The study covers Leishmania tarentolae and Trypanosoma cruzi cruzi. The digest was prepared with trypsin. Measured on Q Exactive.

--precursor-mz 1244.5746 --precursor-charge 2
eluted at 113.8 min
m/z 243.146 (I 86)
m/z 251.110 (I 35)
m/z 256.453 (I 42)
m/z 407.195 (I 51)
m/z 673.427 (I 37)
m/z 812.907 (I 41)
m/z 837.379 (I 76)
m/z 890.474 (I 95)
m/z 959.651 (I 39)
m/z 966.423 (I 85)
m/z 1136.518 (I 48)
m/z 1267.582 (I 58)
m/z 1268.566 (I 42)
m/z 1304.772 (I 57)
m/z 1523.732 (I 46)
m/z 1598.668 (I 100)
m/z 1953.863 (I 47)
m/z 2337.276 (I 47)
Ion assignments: 407.20 -> y3 +MEK, 890.47 -> y7, 837.38 -> b7, 966.42 -> b8 +E, 1136.52 -> b10 +GI, 1267.58 -> b11 +M, 1598.67 -> b14 +SED, 1953.86 -> b17 +QLN, 243.15 -> internal NK
Best hit: MREFMAAEGIMSEDQLNKMEK, 0.90
PTMs: none | Molecular formula: C103H170N28O35S4 | Calculated mass: 2487.1266 Da | Error: +3.2 ppm | Share of listed intensity explained: 63% | Cleavages seen: 7 of 20 | Source protein: pyruvate dehydrogenase (acetyl-transferring) (LtaPh_1813400, A0A640KF87) | Protein's organism: Leishmania tarentolae | Precursor neutral mass: 2487.135 Da | Stretches of unproven order: M1-A7, G9-I10, S12-D14, Q15-N17, M19-K21